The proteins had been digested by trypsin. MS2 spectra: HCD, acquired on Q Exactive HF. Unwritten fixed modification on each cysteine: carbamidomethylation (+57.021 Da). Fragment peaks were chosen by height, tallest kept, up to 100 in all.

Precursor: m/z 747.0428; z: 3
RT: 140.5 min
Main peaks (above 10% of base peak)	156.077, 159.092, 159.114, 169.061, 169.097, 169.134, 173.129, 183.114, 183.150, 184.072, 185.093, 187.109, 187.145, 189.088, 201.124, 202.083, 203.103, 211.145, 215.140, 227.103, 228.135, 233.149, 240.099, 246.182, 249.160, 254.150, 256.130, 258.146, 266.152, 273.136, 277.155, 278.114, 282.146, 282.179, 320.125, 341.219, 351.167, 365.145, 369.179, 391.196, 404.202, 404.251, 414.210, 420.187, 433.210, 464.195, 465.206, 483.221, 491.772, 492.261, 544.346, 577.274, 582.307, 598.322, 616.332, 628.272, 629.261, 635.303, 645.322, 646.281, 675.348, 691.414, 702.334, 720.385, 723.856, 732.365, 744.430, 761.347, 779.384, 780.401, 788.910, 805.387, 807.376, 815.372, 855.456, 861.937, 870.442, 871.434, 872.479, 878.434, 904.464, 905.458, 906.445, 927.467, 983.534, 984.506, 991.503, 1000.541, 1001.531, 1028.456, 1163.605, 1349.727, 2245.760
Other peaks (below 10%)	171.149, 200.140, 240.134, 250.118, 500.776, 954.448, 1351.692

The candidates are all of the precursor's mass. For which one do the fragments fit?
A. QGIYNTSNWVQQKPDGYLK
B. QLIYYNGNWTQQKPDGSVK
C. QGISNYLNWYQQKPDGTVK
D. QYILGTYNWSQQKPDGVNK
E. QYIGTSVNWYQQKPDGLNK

Option C: QGISNYLNWYQQKPDGTVK. Matched b and y ions: 0 for A, 1 for B, 14 for C, 0 for D and 0 for E.

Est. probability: 99%
Peak identities: y6 at 616.332, y12(2+) at 732.365, b6-NH3 at 646.281, y11(2+) at 675.348, b3-NH3 at 282.146, y13(2+) at 788.910, y10 at 1163.605, y14(2+) at 870.442, y4 at 404.251, immonium W at 159.092, b4-NH3 at 369.179, y10(2+) at 582.307, internal SN at 202.083, internal GIS at 258.146, y8 at 872.479, internal IS at 201.124, y7 at 744.430, internal IS-CO at 173.129, internal LN at 228.135, internal SN-H2O at 184.072, y9 at 1000.541, y2 at 246.182, internal NYL at 391.196, b5-NH3 at 483.221, internal YQQ at 420.187, y12-NH3(2+) at 723.856, internal NY at 278.114, internal YL-CO at 249.160, internal IS-H2O at 183.114, internal NWY at 464.195, y9-H2O(2+) at 491.772, y8-NH3 at 855.456, internal YLNW at 577.274, internal SNY at 365.145, y6-H2O at 598.322, y9-NH3(2+) at 492.261, b2-NH3 at 169.061, y14-NH3(2+) at 861.937, internal YL at 277.155, y15(2+) at 927.467, y13-NH3(2+) at 780.401, internal LN-CO at 200.140, internal GIS-H2O at 240.134, y9(2+) at 500.776, internal NY-CO at 250.118